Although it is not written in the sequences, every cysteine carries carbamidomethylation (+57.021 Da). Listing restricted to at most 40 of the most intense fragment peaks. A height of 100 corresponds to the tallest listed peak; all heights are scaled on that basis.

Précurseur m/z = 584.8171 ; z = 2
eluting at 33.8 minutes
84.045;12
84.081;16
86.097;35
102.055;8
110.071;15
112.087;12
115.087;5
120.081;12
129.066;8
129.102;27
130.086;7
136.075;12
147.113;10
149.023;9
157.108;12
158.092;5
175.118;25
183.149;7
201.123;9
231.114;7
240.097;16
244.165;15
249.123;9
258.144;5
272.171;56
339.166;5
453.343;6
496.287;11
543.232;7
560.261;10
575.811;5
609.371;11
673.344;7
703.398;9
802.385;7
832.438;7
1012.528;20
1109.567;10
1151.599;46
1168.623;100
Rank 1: RPECLGPALR [highly likely]
Modified residues: only the fixed ones
Elemental formula: C49H85N17O14S
Error: +1.2 ppm
Bonds covered: 3 of 9
Marked peaks: E-H2O immonium = 84.045; L/I immonium = 86.097; E immonium = 102.055; R-NH3 immonium = 112.087; y1-H2O = 157.108; y1-NH3 = 158.092; y1 = 175.118; y5-NH3 = 496.287; b4 = 543.232; parent-H2O^2 = 575.811; y6-NH3 = 609.371; y9 = 1012.528; parent = 1168.623

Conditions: Species sampled: Schistosoma mansoni. Sample details: material: male head; time: adult, 45 days after mouse infection; sex: male. The digestion used trypsin.